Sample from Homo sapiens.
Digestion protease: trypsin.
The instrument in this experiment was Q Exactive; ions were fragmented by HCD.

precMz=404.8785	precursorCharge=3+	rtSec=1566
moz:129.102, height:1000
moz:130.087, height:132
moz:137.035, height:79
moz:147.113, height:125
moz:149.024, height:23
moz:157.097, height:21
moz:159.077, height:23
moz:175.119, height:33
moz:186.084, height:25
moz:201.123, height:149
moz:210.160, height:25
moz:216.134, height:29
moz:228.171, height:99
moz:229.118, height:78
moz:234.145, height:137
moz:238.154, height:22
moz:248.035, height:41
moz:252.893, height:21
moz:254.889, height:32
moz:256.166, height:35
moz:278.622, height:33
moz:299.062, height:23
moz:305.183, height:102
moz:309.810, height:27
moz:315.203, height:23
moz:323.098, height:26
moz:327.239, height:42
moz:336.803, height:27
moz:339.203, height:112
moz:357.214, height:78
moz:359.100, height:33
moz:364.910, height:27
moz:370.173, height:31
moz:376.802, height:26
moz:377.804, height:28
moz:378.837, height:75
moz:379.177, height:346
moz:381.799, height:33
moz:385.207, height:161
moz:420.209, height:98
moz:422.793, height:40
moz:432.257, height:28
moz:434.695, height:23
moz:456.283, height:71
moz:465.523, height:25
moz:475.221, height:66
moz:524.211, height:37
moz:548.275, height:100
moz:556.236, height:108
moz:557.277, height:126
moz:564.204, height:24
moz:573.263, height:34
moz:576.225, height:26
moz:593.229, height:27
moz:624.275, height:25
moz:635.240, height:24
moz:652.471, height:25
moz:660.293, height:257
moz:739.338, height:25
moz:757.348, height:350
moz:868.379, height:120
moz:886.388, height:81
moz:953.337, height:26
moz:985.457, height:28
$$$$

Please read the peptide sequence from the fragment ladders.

The neutral mass of the precursor (m/z 404.8785, 3+) is 1211.614 Da.

The y series goes from the C-terminus, and its starting value is water plus a proton (19.018):
y1 147.113: +128.095 = K
y2 234.145: +87.032 = S
y3 305.183: +71.038 = A
y4 420.209: +115.026 = D
y5 573.263: +153.054 = H(+15.99)
y6 660.293: +87.030 = S
y7 757.348: +97.055 = P
y8 886.388: +129.040 = E
y9 985.457: +99.069 = V
From the end of the y ladder to the whole peptide (MH+): 227.16 = a gap that may be K + V (this step gives no order)

Reading from the N-terminal end, the b series starts at a proton (1.007):
b2 228.171: +227.164 = a gap that may be K + V (this step gives no order)
b3 327.239: +99.068 = V
b4 456.283: +129.044 = E

From these steps alone: [227.164 Da]VEPSH[Oxidation]DASK.

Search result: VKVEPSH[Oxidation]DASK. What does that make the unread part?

VK weighs 227.163, for the gap of 227.164.
Its calculated mass is 1211.615 Da, and the precursor gives 1211.614.

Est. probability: 0.90
Fragment matches: y1-H2O 129.102, y7 757.348, y7++ 379.177, y6 660.293, internal VE-CO 201.123, y2 234.145, y1-NH3 130.087, y10++ 557.277, y1 147.113, y8-H2O 868.379, internal KVE-H2O 339.203, y5-NH3 556.236, y3 305.183, y10-H2O++ 548.275, b2 228.171, y4 420.209, y8 886.388, internal KVE 357.214, internal VE 229.118, b4 456.283, b3 327.239, internal PSH[Oxidation]DA 524.211, y5 573.263, y5-NH3++ 278.622, y7-H2O++ 370.173, y2-H2O 216.134, y9 985.457, y7-H2O 739.338, b2-H2O 210.160, y8-H2O++ 434.695, internal AS 159.077